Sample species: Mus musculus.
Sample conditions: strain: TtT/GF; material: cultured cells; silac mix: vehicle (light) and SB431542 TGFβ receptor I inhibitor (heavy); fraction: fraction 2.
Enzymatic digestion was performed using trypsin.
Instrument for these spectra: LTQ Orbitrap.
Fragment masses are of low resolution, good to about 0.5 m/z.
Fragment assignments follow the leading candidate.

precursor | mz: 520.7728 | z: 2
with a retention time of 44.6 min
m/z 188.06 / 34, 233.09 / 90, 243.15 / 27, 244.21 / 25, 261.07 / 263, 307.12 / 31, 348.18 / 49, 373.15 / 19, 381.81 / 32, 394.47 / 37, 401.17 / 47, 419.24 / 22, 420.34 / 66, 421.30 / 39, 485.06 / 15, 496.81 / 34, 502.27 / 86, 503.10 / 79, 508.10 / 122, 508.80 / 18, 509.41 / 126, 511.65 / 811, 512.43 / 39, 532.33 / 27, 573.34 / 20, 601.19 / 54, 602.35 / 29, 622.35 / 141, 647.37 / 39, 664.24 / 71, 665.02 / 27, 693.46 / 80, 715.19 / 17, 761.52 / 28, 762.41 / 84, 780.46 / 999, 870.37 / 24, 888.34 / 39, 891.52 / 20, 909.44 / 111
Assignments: 394.47 [y3], 509.41 [y4], 622.35 [y5], 693.46 [y6], 780.46 [y7], 909.44 [y8], 261.07 [b2], 348.18 [b3], 419.24 [b4], 532.33 [b5], 647.37 [b6], 888.34 [b8], 762.41 [y7-H2O], 891.52 [y8-H2O], 243.15 [b2-H2O], 401.17 [b4-H2O], 870.37 [b8-H2O], 233.09 [a2], 511.65 [parent-H2O^2]
Peptide call: MESALDQLK[+6.0201]
Est. probability: 0.99
Other candidates: -
Modifications: a heavy SILAC label on K9; Monoisotopic mass: 1039.5315 Da; Precursor mass error: -0.5 ppm; Matched intensity: 77%; Bond coverage: 7 of 8; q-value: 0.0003; Source protein: Transaldolase (Taldo1, Q93092); Position in protein: 11-19; Taxon: Mus musculus; Measured neutral mass: 1039.531 Da